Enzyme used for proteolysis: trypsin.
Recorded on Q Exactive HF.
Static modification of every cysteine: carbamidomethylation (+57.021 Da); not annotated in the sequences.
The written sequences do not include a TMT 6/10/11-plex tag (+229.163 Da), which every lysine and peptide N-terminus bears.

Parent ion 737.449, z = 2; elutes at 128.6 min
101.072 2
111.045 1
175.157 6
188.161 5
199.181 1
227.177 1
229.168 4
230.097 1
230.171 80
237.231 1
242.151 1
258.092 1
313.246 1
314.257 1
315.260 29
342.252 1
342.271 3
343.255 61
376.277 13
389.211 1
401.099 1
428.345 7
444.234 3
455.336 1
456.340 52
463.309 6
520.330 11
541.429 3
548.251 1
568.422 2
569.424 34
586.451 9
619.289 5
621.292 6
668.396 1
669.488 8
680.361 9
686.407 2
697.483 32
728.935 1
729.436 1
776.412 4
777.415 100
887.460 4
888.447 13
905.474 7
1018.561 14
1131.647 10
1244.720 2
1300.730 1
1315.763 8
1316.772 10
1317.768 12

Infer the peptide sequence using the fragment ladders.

A precursor at m/z 737.449 with charge 2+ means a neutral mass of 1472.883 Da.

y ladder (C-terminus first), start = water + proton (19.018):
y1 376.277: +357.259 = K(+229.16)
y2 463.309: +87.032 = S
y3 520.330: +57.021 = G
y4 680.361: +160.031 = C(+57.02)
y5 777.415: +97.054 = P
y6 905.474: +128.059 = Q
y7 1018.561: +113.087 = L/I
y8 1131.647: +113.086 = L/I
From the final y ion to the full peptide (MH+): 342.24 = L/I with the terminal +229.16

b series read N-terminus first; origin at a proton (1.007):
b1 343.255: +342.248 = L/I with the terminal +229.16
b2 456.340: +113.085 = L/I
b3 569.424: +113.084 = L/I
b4 697.483: +128.059 = Q

Answer: the peptide is IILQPCGSK, with calculated mass 1472.879 Da. The mass differences alone cannot distinguish L from I.

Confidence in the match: very high
Peak labels: Q immonium (101.072) | internal IL-CO (199.181) | internal IL (227.177) | internal PC-CO (230.097) | whole tag (230.171) | internal LQ (242.151) | internal PC (258.092) | a1 (315.260) | b1 (343.255) | y1 (376.277) | y5²⁺ (389.211) | a2 (428.345) | y6-H2O²⁺ (444.234) | b2 (456.340) | y2 (463.309) | y3 (520.330) | a3 (541.429) | b3 (569.424) | a4 (669.488) | y4 (680.361) | b4 (697.483) | prec-NH3²⁺ (728.935) | prec-NH3²⁺ 13C (729.436) | y5 (777.415) | y6-H2O (887.460) | y6-NH3 (888.447) | y6 (905.474) | y7 (1018.561) | y8 (1131.647)